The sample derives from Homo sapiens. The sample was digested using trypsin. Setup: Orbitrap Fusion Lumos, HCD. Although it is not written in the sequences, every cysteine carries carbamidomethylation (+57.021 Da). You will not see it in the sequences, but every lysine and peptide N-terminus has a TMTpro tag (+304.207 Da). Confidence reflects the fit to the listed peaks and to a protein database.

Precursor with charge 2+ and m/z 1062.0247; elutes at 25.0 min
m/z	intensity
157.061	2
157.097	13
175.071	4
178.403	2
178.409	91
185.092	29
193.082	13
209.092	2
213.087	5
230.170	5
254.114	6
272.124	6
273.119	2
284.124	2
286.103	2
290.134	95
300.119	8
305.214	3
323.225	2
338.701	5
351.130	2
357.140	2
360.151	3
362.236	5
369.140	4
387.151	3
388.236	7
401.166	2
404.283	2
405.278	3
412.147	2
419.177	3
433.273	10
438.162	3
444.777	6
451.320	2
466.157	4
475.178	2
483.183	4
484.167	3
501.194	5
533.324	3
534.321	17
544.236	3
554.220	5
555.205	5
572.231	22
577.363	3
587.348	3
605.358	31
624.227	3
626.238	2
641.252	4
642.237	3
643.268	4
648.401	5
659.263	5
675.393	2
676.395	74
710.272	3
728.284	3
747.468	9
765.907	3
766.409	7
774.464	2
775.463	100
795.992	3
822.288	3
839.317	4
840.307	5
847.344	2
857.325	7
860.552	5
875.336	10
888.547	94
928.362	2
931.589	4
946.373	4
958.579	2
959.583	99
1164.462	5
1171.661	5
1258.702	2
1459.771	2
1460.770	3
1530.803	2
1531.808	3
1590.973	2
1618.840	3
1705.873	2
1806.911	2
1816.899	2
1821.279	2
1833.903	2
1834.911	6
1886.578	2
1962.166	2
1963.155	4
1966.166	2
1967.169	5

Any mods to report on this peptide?
No, none.

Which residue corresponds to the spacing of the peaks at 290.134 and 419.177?
A difference of 129.043 is observed; it matches glutamate (E), residue mass 129.043.

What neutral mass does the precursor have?
2122.035 Da, calculated as (m/z − 1.00728) × 2.

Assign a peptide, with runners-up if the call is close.
GATAAVLAPDSSNASSEPSS (prob. 0.99)

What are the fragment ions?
{"157.097": "internal PS-CO", "175.071": "y2-H2O", "185.092": "internal PS", "193.082": "y2", "213.087": "internal PD", "272.124": "y3-H2O", "273.119": "internal SNA", "284.124": "internal APD", "290.134": "y3", "300.119": "internal PDS", "305.214": "intact tag", "360.151": "internal SSNA", "362.236": "b1", "387.151": "internal PDSS", "401.166": "y4-H2O", "405.278": "a2", "419.177": "y4", "433.273": "b2", "501.194": "internal PDSSN", "534.321": "b3", "572.231": "internal PDSSNA", "577.363": "a4", "587.348": "b4-H2O", "605.358": "b4", "648.401": "a5", "676.395": "b5", "747.468": "a6", "775.463": "b6", "847.344": "y9-H2O", "860.552": "a7", "888.547": "b7", "931.589": "a8", "959.583": "b8", "1164.462": "y12", "1171.661": "b10", "1258.702": "b11", "1459.771": "b13", "1460.770": "b13 13C", "1530.803": "b14", "1531.808": "b14 13C", "1816.899": "b17-NH3", "1833.903": "b17"}

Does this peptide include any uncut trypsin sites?
No missed sites.

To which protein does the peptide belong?
Selenide, water dikinase 2 (SEPHS2, Q99611), residues 429 to 448.

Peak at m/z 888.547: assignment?
The ion observed at m/z 888.547 is b7. It represents the first 7 residues (GATAAVL), charge 1+.